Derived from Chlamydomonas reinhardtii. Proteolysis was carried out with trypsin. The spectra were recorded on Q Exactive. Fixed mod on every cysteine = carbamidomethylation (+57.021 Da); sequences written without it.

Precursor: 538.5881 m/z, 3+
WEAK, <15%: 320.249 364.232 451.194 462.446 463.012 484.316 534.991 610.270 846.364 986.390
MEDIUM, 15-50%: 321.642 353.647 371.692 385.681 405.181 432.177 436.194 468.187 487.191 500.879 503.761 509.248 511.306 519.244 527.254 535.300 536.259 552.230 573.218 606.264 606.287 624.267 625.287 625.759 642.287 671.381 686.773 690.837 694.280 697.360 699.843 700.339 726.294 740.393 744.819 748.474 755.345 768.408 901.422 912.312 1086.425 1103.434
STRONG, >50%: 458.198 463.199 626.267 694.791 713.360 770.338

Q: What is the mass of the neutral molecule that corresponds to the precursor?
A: Neutral mass: 1612.742 Da; formula: (m/z − 1.00728) × 3.

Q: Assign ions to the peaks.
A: 527.254 is y4; 642.287 is y5; 321.642 is y5^2+; 770.338 is y7; 385.681 is y7^2+; 451.194 is y8^2+; 1103.434 is y10; 552.230 is y10^2+; 625.759 is y11^2+; 694.280 is y12^2+; 364.232 is b3; 511.306 is b4; 713.360 is b6; 901.422 is b8; 509.248 is y4-H2O; 624.267 is y5-H2O; 1086.425 is y10-NH3; 487.191 is HFSD internal

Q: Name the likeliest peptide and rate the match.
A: LIHFSDMGADENHK
Confidence: 99%
Other contenders: none found

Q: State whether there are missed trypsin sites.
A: The peptide contains none.